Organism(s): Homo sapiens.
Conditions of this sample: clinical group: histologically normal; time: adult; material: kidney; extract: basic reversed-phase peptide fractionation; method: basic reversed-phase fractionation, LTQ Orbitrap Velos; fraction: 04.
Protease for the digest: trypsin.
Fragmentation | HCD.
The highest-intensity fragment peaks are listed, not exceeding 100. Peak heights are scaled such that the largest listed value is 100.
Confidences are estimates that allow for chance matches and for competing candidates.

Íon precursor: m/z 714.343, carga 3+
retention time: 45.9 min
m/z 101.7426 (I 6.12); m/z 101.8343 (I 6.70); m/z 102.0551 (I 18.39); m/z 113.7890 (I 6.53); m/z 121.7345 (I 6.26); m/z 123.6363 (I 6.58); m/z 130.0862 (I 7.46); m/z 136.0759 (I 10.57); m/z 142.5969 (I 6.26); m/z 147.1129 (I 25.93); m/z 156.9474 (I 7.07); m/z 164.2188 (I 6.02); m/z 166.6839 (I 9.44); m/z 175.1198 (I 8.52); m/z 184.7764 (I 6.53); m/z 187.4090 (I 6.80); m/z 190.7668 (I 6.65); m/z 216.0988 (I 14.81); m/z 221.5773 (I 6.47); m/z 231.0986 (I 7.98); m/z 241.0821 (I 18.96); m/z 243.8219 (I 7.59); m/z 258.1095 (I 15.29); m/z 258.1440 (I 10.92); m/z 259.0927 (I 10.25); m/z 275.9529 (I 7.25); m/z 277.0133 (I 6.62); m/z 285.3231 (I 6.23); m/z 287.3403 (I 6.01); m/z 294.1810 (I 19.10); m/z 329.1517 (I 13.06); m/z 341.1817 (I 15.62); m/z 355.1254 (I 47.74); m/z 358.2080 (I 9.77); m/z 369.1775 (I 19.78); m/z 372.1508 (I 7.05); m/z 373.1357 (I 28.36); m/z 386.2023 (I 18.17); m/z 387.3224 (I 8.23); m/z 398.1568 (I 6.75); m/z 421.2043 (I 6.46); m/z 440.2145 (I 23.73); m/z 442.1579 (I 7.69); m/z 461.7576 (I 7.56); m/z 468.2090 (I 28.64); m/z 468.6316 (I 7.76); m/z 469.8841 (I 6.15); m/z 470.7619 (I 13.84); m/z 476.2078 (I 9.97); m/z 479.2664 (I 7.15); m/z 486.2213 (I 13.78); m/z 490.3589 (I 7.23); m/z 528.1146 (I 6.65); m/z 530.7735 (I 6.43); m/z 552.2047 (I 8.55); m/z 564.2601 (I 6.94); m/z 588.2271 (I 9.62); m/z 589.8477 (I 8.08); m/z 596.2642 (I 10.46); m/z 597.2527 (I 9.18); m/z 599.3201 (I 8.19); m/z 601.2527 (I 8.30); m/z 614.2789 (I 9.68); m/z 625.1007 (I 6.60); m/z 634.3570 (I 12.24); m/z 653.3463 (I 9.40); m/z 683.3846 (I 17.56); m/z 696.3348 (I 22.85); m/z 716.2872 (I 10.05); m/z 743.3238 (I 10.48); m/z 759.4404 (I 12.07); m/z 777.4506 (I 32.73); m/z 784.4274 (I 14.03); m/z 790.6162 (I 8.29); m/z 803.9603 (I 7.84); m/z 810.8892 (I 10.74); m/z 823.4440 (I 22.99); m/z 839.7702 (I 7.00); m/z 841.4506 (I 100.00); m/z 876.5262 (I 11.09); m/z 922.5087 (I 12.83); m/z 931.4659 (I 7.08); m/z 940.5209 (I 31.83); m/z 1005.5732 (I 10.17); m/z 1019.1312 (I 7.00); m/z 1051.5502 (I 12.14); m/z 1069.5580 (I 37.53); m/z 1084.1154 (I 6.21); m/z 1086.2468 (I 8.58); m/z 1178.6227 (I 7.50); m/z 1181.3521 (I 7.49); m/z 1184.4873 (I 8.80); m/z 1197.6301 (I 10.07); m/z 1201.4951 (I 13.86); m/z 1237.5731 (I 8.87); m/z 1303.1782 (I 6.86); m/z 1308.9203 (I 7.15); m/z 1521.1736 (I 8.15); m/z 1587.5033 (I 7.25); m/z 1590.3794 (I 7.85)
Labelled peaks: 147.1129 -> y1 +K; 683.3846 -> y5; 784.4274 -> y6 +T; 841.4506 -> y7 +G; 940.5209 -> y8 +V; 470.7619 -> y8 2+; 1069.5580 -> y9 +E; 1197.6301 -> y10 +Q; 599.3201 -> y10 2+; 259.0927 -> b2 +EE; 373.1357 -> b3 +N; 486.2213 -> b4 +L; 614.2789 -> b5 +Q; 743.3238 -> b6 +E; 1201.4951 -> b10; 130.0862 -> y1-NH3; 777.4506 -> y7-CH4SO; 823.4440 -> y7-H2O; 876.5262 -> y8-CH4SO; 922.5087 -> y8-H2O; 461.7576 -> y8-H2O 2+; 1051.5502 -> y9-H2O; 241.0821 -> b2-H2O; 355.1254 -> b3-H2O; 468.2090 -> b4-H2O; 596.2642 -> b5-H2O; 597.2527 -> b5-NH3; 1184.4873 -> b10-NH3; 102.0551 -> a1; 231.0986 -> a2; 216.0988 -> SQ internal; 258.1095 -> QE internal; 258.1440 -> VGT internal; 372.1508 -> QEN internal; 136.0759 -> Imm-Y
Best match: EENLQENSQEVGTYM[+15.9949]LLK, very high, 99%
Modified residues: oxidation on M15; Chemical formula: C90H145N23O35S; Matched intensity: 53%; Source protein: Alanine--glyoxylate aminotransferase 2, mitochondrial (AGXT2, Q9BYV1); Organism: Homo sapiens; Order not fixed by the main ion series: N7-S8, Y14-L17